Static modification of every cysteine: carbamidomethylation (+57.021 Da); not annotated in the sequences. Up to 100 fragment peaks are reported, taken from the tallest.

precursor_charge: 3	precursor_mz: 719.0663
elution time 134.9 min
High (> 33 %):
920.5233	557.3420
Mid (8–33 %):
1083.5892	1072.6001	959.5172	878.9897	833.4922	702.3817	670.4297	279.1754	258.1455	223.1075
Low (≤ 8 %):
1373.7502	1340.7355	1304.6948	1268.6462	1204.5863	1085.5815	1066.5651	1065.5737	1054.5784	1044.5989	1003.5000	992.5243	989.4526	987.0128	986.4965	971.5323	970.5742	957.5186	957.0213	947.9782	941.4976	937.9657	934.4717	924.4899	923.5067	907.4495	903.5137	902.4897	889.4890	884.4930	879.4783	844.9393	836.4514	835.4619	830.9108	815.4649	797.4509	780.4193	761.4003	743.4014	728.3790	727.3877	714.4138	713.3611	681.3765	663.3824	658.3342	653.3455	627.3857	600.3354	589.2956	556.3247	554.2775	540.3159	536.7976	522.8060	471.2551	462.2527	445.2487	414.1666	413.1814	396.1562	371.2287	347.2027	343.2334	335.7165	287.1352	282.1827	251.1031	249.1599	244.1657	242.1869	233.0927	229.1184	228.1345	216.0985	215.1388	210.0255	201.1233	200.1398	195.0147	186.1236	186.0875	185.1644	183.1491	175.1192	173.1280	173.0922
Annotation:
int(AT)	173.0922
y1	175.1192
int(QS)	216.0985
int(YS-CO)	223.1075
int(YS-H2O)	233.0927
int(IK)	242.1869
int(YS)	251.1031
b3	258.1455
y5++	279.1754
int(PLA)	282.1827
y6++	335.7165
a4	343.2334
y3	347.2027
b4	371.2287
int(YSY-H2O)	396.1562
int(YSY)	414.1666
b10-H2O++	471.2551
b11++	536.7976
y5-NH3	540.3159
y5	557.3420
b6	627.3857
b13-NH3++	653.3455
y6	670.4297
b7	714.4138
b8-H2O	797.4509
b8	815.4649
y7	833.4922
b9-H2O	884.4930
b9	902.4897
y8	920.5233
b10-H2O	941.4976
b10	959.5172
b11-H2O	1054.5784
y9-H2O	1065.5737
y9-NH3	1066.5651
b11	1072.6001
y9	1083.5892
b13-H2O	1304.6948
y12	1340.7355
Candidate sequences: {"SGLIKQSTSGIYSYLPLATR": "99%"}
Precursor mass error: +4.0 ppm
Share of listed intensity explained: 65%
Protein match: Proline--tRNA ligase (proS, Q99UK9)
Precursor neutral mass: 2154.177 Da
Order taken from the database: S1-L3, K5-Q6, P16-L17, A18-T19

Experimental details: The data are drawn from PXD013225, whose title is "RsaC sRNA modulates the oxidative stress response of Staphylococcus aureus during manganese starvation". Source species: Staphylococcus aureus. Protease: trypsin.